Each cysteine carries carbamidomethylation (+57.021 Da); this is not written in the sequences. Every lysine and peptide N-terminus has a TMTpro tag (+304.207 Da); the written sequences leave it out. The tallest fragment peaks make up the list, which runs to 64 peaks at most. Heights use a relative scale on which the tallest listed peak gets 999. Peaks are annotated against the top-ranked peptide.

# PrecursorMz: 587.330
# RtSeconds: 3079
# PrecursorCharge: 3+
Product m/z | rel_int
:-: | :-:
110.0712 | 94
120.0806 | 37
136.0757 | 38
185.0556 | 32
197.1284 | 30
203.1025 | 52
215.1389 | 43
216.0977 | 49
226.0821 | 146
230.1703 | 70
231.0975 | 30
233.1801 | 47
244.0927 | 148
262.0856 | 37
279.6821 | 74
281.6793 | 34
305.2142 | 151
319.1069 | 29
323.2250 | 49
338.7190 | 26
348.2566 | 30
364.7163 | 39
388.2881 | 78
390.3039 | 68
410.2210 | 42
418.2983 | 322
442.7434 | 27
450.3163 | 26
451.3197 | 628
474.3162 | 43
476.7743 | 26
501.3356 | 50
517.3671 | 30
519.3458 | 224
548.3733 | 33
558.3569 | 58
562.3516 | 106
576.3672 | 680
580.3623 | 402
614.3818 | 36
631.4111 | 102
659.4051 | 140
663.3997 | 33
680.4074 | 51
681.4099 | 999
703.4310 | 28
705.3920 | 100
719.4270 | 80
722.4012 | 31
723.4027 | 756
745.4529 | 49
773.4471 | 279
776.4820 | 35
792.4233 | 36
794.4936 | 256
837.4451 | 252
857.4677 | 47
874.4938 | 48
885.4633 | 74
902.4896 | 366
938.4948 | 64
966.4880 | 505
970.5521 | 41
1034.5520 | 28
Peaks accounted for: 451.32 y1, 580.36 y2, 681.41 y3, 794.49 y4, 418.30 b1, 519.35 b2, 576.37 b3, 723.40 b4, 837.45 b5, 966.49 b6, 562.35 y2-18, 281.68 y2-18^2, 663.40 y3-18, 776.48 y4-18, 501.34 b2-18, 558.36 b3-18, 659.41 b4-64, 705.39 b4-18, 773.45 b5-64, 902.49 b6-64, 390.30 a1, 548.37 a3, 938.49 a6, 197.13 int(IT-18), 203.10 int(TE-28), 215.14 int(IT), 216.10 int(NE-28), 226.08 int(NE-18), 231.10 int(TE), 244.09 int(NE), 262.09 int(M[+15.9949]N), 319.11 int(GM[+15.9949]N), 305.21 cleaved tag
Peptide: LTGM[+15.9949]NEITEK
Posterior probability: 99%
Modifications: oxidation on M4
Molecular formula: C63[13C]14H132N14[15N]4O25S
Calculated monoisotopic mass: 1758.9683 Da
Share of listed intensity explained: 83%
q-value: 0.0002
Order taken from the database: none

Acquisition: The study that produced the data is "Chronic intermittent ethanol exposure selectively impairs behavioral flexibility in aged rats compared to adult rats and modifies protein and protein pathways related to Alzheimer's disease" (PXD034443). Material from Rattus norvegicus was analysed. Recorded for this sample: material: hippocampus; time: aged (70 weeks old at start); tmt mix: ethanol gavage and water gavage rats; fraction: 1. The proteins had been digested by trypsin. Analysis was carried out on Q Exactive HF.